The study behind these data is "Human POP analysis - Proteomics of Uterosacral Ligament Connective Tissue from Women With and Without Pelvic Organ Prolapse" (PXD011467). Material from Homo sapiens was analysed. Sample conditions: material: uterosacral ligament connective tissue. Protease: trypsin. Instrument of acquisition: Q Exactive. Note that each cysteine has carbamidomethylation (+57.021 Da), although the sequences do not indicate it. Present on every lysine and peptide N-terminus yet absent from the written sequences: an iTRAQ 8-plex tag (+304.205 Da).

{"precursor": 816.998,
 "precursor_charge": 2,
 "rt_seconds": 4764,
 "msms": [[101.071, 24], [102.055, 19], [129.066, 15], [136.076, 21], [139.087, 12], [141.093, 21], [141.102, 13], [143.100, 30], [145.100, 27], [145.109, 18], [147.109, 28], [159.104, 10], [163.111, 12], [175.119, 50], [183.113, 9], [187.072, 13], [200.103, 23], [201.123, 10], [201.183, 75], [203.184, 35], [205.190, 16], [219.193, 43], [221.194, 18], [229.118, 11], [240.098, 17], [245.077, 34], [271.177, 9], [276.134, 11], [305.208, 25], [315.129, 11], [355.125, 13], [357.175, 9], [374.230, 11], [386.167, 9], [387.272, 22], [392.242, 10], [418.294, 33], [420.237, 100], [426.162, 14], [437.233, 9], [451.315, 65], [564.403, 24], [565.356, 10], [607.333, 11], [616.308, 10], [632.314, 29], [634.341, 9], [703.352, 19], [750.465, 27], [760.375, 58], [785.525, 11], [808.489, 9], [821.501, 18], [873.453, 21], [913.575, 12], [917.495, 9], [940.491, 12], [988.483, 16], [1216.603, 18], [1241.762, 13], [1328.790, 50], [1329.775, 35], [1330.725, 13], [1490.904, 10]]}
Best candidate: SNTIQSIIAIIR
Reliability: leaning
Neutral mass: 1631.981 Da
Assignments: b10-NH3 (1328.790); y1 (175.119); immonium Q (101.071); y11 (1241.762); y8 (913.575); b3 (607.333); y7 (785.525); b1 (392.242); prec-NH3(2+) (808.489); y2-NH3 (271.177); b6-H2O (917.495)